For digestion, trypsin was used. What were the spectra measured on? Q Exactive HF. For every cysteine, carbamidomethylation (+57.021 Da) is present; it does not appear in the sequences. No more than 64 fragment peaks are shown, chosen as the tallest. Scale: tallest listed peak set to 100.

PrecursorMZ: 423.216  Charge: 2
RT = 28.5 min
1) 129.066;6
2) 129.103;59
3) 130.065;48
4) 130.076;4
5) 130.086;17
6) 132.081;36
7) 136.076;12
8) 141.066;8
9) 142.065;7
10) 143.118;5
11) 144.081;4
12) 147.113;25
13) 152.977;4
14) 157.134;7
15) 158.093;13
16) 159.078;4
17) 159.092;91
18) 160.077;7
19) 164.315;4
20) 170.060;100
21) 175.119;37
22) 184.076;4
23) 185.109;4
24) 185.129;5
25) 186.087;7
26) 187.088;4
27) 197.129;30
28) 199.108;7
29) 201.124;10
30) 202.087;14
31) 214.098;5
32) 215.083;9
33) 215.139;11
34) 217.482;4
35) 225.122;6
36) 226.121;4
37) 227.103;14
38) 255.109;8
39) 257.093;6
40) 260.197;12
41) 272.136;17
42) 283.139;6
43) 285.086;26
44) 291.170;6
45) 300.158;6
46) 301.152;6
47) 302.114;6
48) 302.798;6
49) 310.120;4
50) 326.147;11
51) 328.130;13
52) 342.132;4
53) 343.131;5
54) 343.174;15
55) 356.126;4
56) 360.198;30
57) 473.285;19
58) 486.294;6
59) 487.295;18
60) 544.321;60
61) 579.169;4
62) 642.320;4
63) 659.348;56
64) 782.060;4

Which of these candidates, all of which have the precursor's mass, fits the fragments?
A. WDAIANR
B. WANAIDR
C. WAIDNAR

The answer is A. Matching b and y ions: 6 for A, 2 for B and 3 for C.

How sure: near certain, 99%
Annotated peaks:
* 158.093 = y1-NH3
* 159.092 = imm(W)
* 175.119 = y1
* 272.136 = y2-NH3
* 300.158 = int DAI
* 302.114 = b2
* 343.174 = y3-NH3
* 360.198 = y3
* 473.285 = y4
* 544.321 = y5
* 642.320 = y6-NH3
* 659.348 = y6